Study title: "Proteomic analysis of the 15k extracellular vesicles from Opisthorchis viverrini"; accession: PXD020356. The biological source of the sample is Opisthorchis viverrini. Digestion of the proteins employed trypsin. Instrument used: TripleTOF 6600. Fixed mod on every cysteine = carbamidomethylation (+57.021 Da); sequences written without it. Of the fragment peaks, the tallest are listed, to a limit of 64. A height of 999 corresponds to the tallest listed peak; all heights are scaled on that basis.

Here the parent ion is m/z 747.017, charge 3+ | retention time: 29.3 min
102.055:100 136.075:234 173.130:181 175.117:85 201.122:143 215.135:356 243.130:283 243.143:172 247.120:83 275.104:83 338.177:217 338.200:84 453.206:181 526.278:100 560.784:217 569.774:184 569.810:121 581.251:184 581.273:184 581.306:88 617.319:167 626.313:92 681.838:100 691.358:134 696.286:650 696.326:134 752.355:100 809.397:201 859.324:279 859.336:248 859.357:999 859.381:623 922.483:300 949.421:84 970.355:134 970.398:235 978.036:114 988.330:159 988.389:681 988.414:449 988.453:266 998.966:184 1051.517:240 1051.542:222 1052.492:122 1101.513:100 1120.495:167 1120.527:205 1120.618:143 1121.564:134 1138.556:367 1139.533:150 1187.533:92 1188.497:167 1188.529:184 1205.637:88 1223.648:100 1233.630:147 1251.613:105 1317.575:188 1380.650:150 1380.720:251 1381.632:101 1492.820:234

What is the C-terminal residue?
Arginine (R)

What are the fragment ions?
175.117 [y1 +R], 338.177 [y2 +Y], 453.206 [y3 +D], 581.273 [y4 +Q], 696.286 [y5 +D], 859.357 [y6 +Y], 988.389 [y7 +E], 1188.529 [y9 +SL], 1317.575 [y10 +E], 949.421 [y15²⁺], 998.966 [y16²⁺ +V], 243.130 [b2 +LE], 809.397 [b7], 922.483 [b8 +L], 1051.517 [b9 +E], 1138.556 [b10 +S], 569.774 [b10²⁺], 626.313 [b11²⁺ +L], 970.398 [y7-H2O], 1120.527 [b10-H2O], 560.784 [b10-H2O²⁺], 1233.630 [b11-H2O], 617.319 [b11-H2O²⁺], 681.838 [b12-H2O²⁺], 215.135 [a2], 173.130 [SL-CO internal], 201.122 [SL internal], 102.055 [E immonium], 136.075 [Y immonium]

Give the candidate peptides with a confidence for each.
LEVCHLGLESLEYDQDYR
Assignment confidence: 99%
Not ruled out: none found

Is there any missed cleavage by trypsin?
None present.

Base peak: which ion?
m/z 859.357 corresponds to y6, i.e. the last 6 residues (YDQDYR), charge 1+.

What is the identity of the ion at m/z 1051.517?
m/z 1051.517: b9, the first 9 residues (LEVCHLGLE), charge 1+.

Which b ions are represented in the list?
b2, b7, b8, b9, b10 and b11.